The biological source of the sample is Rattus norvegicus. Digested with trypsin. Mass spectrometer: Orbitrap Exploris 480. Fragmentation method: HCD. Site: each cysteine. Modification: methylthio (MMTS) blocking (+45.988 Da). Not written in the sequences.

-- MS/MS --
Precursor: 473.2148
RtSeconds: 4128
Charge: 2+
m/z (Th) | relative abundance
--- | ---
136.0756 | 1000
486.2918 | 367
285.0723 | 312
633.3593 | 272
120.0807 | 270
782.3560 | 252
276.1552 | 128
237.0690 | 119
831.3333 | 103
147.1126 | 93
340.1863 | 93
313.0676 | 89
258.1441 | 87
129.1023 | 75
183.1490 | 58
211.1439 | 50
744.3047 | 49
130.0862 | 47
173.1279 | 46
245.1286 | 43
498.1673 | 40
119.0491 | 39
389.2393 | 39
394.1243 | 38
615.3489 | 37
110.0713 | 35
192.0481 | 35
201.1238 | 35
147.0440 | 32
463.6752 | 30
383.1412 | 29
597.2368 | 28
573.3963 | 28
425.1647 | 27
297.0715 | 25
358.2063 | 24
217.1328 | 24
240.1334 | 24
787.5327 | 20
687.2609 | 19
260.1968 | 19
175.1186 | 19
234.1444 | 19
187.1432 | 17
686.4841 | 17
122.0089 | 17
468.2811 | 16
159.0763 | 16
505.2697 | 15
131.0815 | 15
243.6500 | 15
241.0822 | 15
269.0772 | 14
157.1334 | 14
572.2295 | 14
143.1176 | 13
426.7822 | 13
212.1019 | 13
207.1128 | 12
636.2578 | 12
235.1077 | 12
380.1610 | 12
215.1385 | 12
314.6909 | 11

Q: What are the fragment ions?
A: imm F = 120.0807; y1-18 = 129.1023; y1-17 = 130.0862; imm Y = 136.0756; y1 = 147.1126; internal PI-28 = 183.1490; internal PI = 211.1439; internal FP-28 = 217.1328; y4^2 = 243.6500; internal FP = 245.1286; y2-18 = 258.1441; internal CF-28 = 269.0772; y2 = 276.1552; a2 = 285.0723; internal CF = 297.0715; b2 = 313.0676; internal PIE = 340.1863; y3 = 389.2393; internal CFP = 394.1243; y4-18 = 468.2811; y4 = 486.2918; y5-18 = 615.3489; y5 = 633.3593; y6 = 782.3560

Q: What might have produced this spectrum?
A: YCFPIEK (0.99)

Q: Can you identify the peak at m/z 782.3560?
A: At m/z 782.3560: y6, corresponding to the last 6 residues (CFPIEK), charge 1+.

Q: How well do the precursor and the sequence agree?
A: The calculated value is m/z 473.2141, and the resulting error is +1.5 ppm.

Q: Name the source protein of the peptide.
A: Bile acid-CoA:amino acid N-acyltransferase (Baat, Q63276), residues 309 to 315.